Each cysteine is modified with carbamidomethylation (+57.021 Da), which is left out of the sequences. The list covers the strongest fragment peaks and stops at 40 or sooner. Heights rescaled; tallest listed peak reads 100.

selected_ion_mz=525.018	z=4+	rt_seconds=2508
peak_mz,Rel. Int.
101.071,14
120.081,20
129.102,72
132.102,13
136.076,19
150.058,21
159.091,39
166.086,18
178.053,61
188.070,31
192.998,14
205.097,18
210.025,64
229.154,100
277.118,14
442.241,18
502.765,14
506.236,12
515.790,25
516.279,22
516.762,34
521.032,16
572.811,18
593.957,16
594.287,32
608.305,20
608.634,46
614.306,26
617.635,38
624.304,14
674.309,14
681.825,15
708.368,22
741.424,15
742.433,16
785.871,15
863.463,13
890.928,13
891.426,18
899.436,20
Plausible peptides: {"QGIPRAESGGKGERMADGAPL": "uncertain"}
Observed mass: 2096.043 Da
Identified fragments: y1 at 132.102, y2 at 229.154, y7 at 674.309, b18++ at 899.436, y18-NH3++ at 891.426, b18-NH3++ at 890.928, a1 at 101.071

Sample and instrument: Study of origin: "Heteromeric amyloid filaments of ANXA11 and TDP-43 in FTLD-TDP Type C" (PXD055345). Origin (species): Homo sapiens. enzyme=chymotrypsin. Spectra were recorded on Q Exactive Plus using HCD fragmentation.